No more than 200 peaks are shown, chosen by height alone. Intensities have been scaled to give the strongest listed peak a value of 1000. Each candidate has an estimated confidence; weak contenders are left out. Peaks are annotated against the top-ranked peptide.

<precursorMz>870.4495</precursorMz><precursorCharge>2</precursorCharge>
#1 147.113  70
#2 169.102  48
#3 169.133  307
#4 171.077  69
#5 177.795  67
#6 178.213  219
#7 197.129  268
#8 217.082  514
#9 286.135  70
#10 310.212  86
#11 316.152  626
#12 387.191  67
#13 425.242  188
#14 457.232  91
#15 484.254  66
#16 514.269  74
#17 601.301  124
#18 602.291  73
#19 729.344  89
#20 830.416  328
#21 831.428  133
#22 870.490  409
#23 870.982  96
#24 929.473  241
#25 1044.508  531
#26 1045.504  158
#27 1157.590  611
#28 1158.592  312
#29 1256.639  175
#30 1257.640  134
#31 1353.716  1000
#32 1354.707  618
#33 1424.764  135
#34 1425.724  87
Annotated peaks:
147.113,y(1)
514.269,y(4)
601.301,y(5)
729.344,y(6)
830.416,y(7)
929.473,y(8)
1044.508,y(9)
1157.590,y(10)
1256.639,y(11)
1353.716,y(12)
1424.764,y(13)
217.082,b(2)
316.152,b(3)
387.191,b(4)
169.133,internal-PV-CO
197.129,internal-PV
310.212,internal-PVI
425.242,internal-PVID
1045.504,y(9) 13C
1158.592,y(10) 13C
1257.640,y(11) 13C
Match: TDVAPVIDVTQSGYFK
How sure: 0.99
Lower-ranked matches: none
PTMs: none
Elemental formula: C79H122N18O26
Precursor mass error: +3.8 ppm
Share of listed intensity explained: 75%
Bond coverage: 12 of 15
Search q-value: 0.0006
Neutral mass: 1738.884 Da

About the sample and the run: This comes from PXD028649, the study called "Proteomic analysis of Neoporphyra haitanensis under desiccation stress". Sample from Pyropia haitanensis. Freeze-dried thalli lysed in SDT buffer, acetone-precipitated, trypsin-digested, desalted; peptides fractionated and analysed by nano-LC (Easy-nLC 1200, PepMap C18) MS/MS on an Orbitrap Fusion Lumos; label-free quantification. enzyme=trypsin. Fragmentation was carried out by HCD, with Orbitrap Fusion Lumos as the instrument.